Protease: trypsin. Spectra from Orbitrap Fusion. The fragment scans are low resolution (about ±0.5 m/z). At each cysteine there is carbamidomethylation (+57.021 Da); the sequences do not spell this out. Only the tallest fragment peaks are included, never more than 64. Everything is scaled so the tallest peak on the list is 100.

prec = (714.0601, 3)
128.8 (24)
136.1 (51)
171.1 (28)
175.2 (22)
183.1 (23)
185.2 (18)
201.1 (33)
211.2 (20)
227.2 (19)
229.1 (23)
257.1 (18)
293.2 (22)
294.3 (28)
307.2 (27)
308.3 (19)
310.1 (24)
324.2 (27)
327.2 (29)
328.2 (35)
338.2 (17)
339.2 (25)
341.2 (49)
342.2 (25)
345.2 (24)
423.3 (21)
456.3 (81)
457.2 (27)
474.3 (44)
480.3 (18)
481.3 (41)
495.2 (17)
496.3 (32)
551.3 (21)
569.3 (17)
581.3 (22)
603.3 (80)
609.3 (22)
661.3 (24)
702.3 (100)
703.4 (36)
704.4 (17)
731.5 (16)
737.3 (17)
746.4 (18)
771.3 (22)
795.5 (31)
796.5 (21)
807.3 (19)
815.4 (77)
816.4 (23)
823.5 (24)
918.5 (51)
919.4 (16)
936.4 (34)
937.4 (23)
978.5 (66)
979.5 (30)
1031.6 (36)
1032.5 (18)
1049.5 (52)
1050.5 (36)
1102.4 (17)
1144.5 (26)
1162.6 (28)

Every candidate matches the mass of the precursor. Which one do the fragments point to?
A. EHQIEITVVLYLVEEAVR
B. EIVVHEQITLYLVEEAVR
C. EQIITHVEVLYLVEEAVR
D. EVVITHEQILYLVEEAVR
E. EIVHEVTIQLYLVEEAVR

D, i.e. EVVITHEQILYLVEEAVR. The b and y ions that match come to 10 for A, 10 for B, 9 for C, 13 for D and 10 for E.

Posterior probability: 99%
Explained peaks: 702.3 (y6); 456.3 (y4-H2O); 603.3 (y5); 815.4 (y7); 978.5 (y8); 1049.5 (b9); 136.1 (Y immonium); 918.5 (b8-H2O); 474.3 (y4); 703.4 (y6 M+1); 1031.6 (b9-H2O); 1050.5 (b9 M+1); 328.2 (b3); 936.4 (b8); 201.1 (a2); 979.5 (y8 M+1); 1162.6 (b10); 345.2 (y3); 310.1 (b3-H2O); 661.3 (b6-H2O); 229.1 (b2); 937.4 (b8 M+1); 816.4 (y7 M+1); 175.2 (y1); 423.3 (b4-H2O); 1032.5 (b9-H2O M+1); 257.1 (y2-NH3); 731.5 (y12++)